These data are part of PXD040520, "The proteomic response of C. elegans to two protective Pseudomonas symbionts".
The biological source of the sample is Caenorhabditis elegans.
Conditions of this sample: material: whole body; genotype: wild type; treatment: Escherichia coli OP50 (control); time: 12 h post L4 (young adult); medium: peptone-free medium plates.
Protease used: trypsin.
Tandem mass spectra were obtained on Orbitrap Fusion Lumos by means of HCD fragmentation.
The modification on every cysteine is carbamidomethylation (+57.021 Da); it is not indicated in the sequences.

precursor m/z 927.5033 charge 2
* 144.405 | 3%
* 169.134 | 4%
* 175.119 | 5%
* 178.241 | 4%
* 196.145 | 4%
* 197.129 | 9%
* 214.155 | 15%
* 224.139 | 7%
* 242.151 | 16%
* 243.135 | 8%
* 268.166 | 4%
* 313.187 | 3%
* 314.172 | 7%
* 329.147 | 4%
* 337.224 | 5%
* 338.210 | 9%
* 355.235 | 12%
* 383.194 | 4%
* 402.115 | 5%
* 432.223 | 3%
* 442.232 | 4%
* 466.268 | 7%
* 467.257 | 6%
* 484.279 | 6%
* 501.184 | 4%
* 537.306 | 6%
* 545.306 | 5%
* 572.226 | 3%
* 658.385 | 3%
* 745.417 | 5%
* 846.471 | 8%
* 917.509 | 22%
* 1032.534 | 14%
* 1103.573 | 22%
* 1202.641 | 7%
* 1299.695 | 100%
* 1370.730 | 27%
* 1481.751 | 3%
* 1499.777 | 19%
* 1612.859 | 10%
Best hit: QLLEAPVADATSILQER (prob. 0.99)
Mods: none
Theoretical neutral mass: 1852.9894 Da
Mass error: +1.4 ppm
Bonds covered: 14 of 16
Protein: Protein transport protein SEC23 (sec-23, Q9U2Z1)
Residues: 741-757
Taxon: Caenorhabditis elegans
Stretches of unproven order: Q1-L2, Q15-E16
What each peak is:
* 169.134 = int(PV-CO)
* 175.119 = y(1)
* 197.129 = int(PV)
* 214.155 = a(2)
* 224.139 = b(2)-H2O
* 242.151 = b(2)
* 243.135 = int(LE)
* 268.166 = int(APV)
* 314.172 = int(LEA)
* 337.224 = b(3)-H2O
* 338.210 = b(3)-NH3
* 355.235 = b(3)
* 383.194 = int(PVAD)
* 432.223 = y(3)
* 466.268 = b(4)-H2O
* 484.279 = b(4)
* 537.306 = b(5)-H2O
* 545.306 = y(4)
* 658.385 = y(5)
* 745.417 = y(6)
* 846.471 = y(7)
* 917.509 = y(8)
* 1032.534 = y(9)
* 1103.573 = y(10)
* 1202.641 = y(11)
* 1299.695 = y(12)
* 1370.730 = y(13)
* 1481.751 = y(14)-H2O
* 1499.777 = y(14)
* 1612.859 = y(15)